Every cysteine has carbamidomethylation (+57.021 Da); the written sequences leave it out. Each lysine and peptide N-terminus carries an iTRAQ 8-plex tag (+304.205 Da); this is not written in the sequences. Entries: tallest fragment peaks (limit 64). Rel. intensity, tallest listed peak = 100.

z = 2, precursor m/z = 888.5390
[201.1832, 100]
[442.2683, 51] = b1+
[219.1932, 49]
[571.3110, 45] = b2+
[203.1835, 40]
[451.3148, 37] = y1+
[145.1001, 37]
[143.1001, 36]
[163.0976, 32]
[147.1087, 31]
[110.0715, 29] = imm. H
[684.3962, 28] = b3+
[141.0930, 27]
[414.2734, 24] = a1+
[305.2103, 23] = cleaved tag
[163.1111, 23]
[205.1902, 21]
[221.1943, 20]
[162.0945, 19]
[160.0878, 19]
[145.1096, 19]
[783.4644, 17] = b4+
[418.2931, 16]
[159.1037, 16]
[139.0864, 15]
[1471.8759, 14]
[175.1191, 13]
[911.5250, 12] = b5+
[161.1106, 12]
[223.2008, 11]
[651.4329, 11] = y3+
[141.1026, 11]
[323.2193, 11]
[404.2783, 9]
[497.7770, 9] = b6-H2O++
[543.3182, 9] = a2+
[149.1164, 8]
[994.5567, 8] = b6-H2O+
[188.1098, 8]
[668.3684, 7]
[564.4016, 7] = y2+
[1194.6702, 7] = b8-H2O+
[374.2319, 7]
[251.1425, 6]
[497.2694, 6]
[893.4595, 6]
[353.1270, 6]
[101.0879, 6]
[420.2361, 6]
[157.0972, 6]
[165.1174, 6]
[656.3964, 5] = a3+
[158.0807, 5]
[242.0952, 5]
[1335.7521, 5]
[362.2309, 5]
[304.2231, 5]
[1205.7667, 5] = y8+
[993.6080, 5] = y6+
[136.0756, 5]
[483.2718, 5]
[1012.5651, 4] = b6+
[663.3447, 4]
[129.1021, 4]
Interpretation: HEIVQTLSLK 99%
Chemical formula: C66[13C]14H138N20[15N]2O22
Calculated mass: 1775.0766 Da
Mass error: -7.4 ppm
Explained intensity: 32%
Cleavages seen: 9 of 9
Protein match: Methanethiol oxidase (SELENBP1, Q13228)
Location: 236-245
Protein's organism: Homo sapiens
Neutral mass: 1775.063 Da

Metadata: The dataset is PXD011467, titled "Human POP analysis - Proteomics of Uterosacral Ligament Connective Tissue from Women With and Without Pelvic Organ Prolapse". The specimen is from Homo sapiens. Sample conditions: material: uterosacral ligament connective tissue. Proteins were digested with trypsin. MS used: Q Exactive.